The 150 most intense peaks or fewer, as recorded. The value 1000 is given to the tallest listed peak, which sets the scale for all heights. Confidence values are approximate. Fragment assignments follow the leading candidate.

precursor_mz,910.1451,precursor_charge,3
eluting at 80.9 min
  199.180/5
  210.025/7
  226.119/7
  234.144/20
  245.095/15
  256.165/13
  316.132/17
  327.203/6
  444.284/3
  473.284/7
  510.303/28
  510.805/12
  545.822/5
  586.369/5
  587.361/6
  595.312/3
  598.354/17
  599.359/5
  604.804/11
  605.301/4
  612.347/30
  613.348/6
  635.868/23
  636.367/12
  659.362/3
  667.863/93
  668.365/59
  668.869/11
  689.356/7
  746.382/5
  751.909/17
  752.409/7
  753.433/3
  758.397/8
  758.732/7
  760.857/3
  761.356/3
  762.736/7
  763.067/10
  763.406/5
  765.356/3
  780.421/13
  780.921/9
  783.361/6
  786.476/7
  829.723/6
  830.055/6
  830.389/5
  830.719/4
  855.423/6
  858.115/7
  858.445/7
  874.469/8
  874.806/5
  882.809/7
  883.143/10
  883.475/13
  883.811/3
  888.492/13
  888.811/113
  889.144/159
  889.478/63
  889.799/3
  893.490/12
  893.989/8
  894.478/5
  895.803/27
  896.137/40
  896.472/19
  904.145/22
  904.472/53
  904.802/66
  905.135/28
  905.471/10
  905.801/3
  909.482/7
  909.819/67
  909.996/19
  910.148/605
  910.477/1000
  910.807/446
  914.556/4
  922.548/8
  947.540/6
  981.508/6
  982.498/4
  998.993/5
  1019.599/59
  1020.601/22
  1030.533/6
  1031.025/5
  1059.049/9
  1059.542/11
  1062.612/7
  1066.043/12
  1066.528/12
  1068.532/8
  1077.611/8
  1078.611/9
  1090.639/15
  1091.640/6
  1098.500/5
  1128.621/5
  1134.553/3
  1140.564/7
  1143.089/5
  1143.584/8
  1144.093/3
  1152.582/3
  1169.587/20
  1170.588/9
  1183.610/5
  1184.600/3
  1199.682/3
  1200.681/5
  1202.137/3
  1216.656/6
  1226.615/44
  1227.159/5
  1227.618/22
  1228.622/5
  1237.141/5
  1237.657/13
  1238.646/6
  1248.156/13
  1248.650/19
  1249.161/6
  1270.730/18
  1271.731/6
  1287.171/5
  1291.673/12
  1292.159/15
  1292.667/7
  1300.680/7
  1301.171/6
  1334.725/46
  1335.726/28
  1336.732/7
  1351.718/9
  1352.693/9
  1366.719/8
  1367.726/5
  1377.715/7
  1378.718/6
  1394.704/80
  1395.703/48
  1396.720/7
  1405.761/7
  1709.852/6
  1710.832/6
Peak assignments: 226.119 internal GPA, 234.144 y2, 245.095 internal PM[Oxidation], 256.165 b2, 316.132 internal APM[Oxidation], 327.203 b3, 444.284 y4, 510.303 y10++, 510.805 y10++ isotope, 545.822 y11++, 595.312 b5-NH3, 598.354 y6, 599.359 y6 isotope, 604.804 b12-H2O++, 605.301 b12-H2O++ isotope, 612.347 b5, 613.348 b5 isotope, 635.868 y13-CH4SO++, 636.367 y13-CH4SO++ isotope, 659.362 y13-NH3++, 667.863 y13++, 668.365 y13++ isotope, 668.869 y13++ 2nd isotope, 746.382 b15++, 751.909 y15++, 752.409 y15++ isotope, 780.421 y16++, 780.921 y16++ isotope, 855.423 b17++, 858.115 y26+++, 858.445 y26+++ isotope, 874.469 y18++, 888.811 parent-CH4SO+++, 889.144 parent-CH4SO+++ isotope, 889.478 parent-CH4SO+++ 2nd isotope, 904.145 parent-H2O+++, 904.472 parent-NH3+++, 904.802 parent-NH3+++ isotope, 905.135 parent-NH3+++ 2nd isotope, 905.471 parent-NH3+++ 3rd isotope, 910.148 parent+++, 910.477 parent+++ isotope, 910.807 parent+++ 2nd isotope, 922.548 y9, 981.508 b9, 1019.599 y10, 1020.601 y10 isotope, 1030.533 b20++, 1059.049 y22++, 1059.542 y22++ isotope, 1066.043 b21++, 1068.532 b10, 1090.639 y11, 1091.640 y11 isotope, 1134.553 b23-NH3++, 1143.089 b23++, 1143.584 b23++ isotope, 1144.093 b23++ 2nd isotope, 1152.582 b11-NH3, 1169.587 b11, 1170.588 b11 isotope, 1226.615 b12, 1227.618 b12 isotope, 1228.622 b12 2nd isotope, 1237.141 y25++, 1237.657 y12, 1248.156 b25++, 1248.650 b25++ isotope, 1249.161 b25++ 2nd isotope, 1270.730 y13-CH4SO, 1271.731 y13-CH4SO isotope, 1291.673 b26++, 1334.725 y13, 1335.726 y13 isotope, 1336.732 y13 2nd isotope, 1394.704 b14, 1395.703 b14 isotope, 1405.761 y14, 1709.852 b17
Interpretation: [Carbamyl]-IVAERPGTNSTGPAPM[Oxidation]APPRAPGPLSK, probability 75%; alternatively anything else, probability 25%
Neutral mass: 2727.413 Da

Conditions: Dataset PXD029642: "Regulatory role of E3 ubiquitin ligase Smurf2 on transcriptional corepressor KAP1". Derived from Homo sapiens. Sample conditions: strain: HEK293T; material: cells; genotype: FLAG-KAP1 overexpression. The protease here was trypsin. Acquired on Q Exactive with HCD.